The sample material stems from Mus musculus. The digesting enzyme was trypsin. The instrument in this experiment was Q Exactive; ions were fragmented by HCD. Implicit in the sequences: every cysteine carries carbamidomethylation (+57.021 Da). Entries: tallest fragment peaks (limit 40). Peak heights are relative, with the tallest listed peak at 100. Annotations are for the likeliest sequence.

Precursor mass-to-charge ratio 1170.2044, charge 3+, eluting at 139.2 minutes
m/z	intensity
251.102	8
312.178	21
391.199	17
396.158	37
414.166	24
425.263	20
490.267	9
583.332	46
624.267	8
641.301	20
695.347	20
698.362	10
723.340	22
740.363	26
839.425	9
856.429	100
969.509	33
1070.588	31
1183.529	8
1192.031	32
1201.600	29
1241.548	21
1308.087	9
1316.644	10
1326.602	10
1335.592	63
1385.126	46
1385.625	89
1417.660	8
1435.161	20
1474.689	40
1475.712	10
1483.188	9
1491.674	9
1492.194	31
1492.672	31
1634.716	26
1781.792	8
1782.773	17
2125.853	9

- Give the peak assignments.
  251.102 b2, 312.178 y2, 391.199 y7-H2O 2+, 396.158 b3-H2O, 414.166 b3, 425.263 y3, 490.267 int(YLNV), 583.332 y5, 624.267 b5-NH3, 641.301 b5, 698.362 y6, 723.340 b6-NH3, 740.363 b6, 839.425 b7, 856.429 y8, 969.509 y9, 1192.031 y22 2+, 1201.600 y11, 1241.548 y23 2+, 1316.644 y12, 1326.602 y25-H2O 2+, 1335.592 y25 2+, 1385.126 y26 2+, 1385.625 y26 2+ 13C, 1417.660 y13, 1474.689 y14, 1483.188 y28-NH3 2+, 1491.674 y28 2+, 1634.716 y15, 1781.792 y16, 2125.853 y19

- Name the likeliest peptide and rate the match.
  - YSYLNVVGMVGSIDNDFCGTDMTIGTDSALHR: secure, 99%

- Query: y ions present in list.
  y2, y3, y5, y6, y8, y9, y11, y12, y13, y14, y15, y16, y19, y22, y23, y25, y26 and y28.